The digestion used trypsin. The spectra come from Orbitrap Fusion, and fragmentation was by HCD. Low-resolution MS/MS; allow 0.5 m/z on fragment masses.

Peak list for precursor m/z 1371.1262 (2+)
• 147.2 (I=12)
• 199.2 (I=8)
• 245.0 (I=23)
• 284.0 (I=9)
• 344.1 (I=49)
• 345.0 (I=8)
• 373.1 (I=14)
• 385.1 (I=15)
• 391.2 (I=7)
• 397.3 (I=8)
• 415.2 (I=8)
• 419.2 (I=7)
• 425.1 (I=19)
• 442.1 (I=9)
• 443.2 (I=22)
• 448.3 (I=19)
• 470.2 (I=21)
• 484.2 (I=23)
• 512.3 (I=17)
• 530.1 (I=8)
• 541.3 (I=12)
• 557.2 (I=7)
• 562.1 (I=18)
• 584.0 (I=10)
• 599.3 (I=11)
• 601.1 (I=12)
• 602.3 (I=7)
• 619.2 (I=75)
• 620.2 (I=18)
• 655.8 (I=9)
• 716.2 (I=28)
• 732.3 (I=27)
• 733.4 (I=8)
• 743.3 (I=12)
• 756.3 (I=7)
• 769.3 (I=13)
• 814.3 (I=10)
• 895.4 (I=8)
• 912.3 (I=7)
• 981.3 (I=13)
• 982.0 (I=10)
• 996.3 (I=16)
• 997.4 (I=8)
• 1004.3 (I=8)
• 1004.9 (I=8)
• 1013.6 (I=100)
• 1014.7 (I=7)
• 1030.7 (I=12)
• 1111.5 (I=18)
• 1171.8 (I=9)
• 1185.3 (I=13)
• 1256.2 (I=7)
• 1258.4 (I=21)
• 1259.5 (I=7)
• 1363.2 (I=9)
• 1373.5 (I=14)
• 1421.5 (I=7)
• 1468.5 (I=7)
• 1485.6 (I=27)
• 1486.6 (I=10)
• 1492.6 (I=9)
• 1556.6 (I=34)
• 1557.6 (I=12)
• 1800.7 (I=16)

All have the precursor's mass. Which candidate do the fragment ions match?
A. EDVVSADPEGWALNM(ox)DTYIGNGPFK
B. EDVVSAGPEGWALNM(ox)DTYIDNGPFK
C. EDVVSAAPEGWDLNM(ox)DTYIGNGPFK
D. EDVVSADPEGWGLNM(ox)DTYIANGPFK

The answer is A. The counts of b and y ions that match are 22 for A, 11 for B, 19 for C and 13 for D.

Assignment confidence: 0.99
Labelled peaks: y18^2 1013.6, y6 619.2, b3 344.1, y14 1556.6, b7 716.2, y13 1485.6, y7 732.3, b2 245.0, b4 443.2, y11 1258.4, y4 448.3, b4-H2O 425.1, y10 1111.5, y5 562.1, y6 iso1 620.2, y9 996.3, y3-H2O 373.1, b10-H2O 981.3, b11 1185.3, b6 601.1, y13^2 743.3, y1 147.2, y14 iso1 1557.6, y13 iso1 1486.6, y9 iso1 997.4, a4 415.2, b5 530.1, y18-H2O^2 1004.3, y8 895.4, y7 iso1 733.4, y13-NH3 1468.5, y3 391.2, y11 iso1 1259.5